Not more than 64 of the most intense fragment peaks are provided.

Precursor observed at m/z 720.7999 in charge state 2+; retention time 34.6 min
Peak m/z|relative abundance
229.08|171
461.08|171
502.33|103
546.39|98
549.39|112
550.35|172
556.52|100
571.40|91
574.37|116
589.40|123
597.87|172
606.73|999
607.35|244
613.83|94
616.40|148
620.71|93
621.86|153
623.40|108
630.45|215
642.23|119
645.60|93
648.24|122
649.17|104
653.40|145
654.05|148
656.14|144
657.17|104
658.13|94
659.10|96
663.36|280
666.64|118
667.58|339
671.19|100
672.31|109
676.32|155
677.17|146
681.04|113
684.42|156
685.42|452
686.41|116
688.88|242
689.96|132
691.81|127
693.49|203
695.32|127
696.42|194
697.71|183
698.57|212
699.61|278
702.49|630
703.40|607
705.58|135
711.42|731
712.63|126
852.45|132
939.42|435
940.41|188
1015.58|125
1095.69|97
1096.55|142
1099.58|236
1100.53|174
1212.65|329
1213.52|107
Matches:
1) VEIC(+57.02)SEC(+57.02)HPFY (0.99)
Modifications: carbamidomethylation on C4 and carbamidomethylation on C7; Elemental formula: C63H89N15O20S2; Theoretical neutral mass: 1439.5850 Da; Precursor error: +0.2 ppm; Cleavages seen: 5 of 10; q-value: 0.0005; Observed mass: 1439.585 Da; Specificity: one end was not made by the enzyme
Labelled peaks:
b2+: 229.08
b4+: 502.33
y8++: 550.35
b5-H2O+: 571.40
b5+: 589.40
y9++: 606.73
prec-H2O++: 711.42
y6+: 852.45
y7+: 939.42
y7+ isotope: 940.41
b8+: 1015.58
y8+: 1099.58
y8+ isotope: 1100.53
y9+: 1212.65
y9+ isotope: 1213.52

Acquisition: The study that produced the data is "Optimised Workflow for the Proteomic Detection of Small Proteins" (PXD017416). Organism of origin: Bacillus subtilis subsp. subtilis str. 168. The sample: strain: 168 trp+; material: cells (intracellular proteins); extract: Lys-C digest; method: LTQ Orbitrap Elite, CID. Fragmentation | CID. The fragment scans are low resolution (about ±0.5 m/z).